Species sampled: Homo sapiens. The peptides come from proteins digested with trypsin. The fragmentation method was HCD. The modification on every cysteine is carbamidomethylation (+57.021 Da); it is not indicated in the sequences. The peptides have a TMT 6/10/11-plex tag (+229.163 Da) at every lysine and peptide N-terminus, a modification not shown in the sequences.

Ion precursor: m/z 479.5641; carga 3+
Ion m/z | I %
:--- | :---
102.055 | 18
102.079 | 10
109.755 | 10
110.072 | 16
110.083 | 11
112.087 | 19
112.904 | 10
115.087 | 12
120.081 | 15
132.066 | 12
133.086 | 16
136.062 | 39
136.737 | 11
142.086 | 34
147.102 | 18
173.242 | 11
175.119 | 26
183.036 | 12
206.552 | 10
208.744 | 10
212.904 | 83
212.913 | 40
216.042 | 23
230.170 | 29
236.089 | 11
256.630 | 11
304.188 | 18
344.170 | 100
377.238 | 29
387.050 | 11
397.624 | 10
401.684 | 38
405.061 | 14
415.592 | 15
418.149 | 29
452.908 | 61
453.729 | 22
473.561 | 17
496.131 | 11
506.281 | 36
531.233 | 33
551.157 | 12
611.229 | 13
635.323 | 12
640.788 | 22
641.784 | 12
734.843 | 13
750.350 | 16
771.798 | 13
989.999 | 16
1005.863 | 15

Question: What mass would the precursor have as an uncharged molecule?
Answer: Evaluating 3 × (m/z − 1.00728) gives 1435.670 Da.

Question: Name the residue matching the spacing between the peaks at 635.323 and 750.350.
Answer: That is a gap of 115.027, so it matches aspartate (D) (residue mass 115.027).

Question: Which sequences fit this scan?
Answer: FEEDRIY(ph)R
P(correct): 99%

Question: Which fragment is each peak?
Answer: 344.170 y_4²⁺; 401.684 y_5²⁺; 506.281 b_2; 531.233 y_3; 377.238 b_1; 418.149 y_2; 230.170 tag ion; 175.119 y_1; 216.042 imm(Y(ph)); 453.729 b_5²⁺; 112.087 imm(R-NH3); 102.055 imm(E); 473.561 precursor-H2O³⁺; 750.350 b_4; 120.081 imm(F); 635.323 b_3

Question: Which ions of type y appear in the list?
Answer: y1, y2, y3, y4 and y5.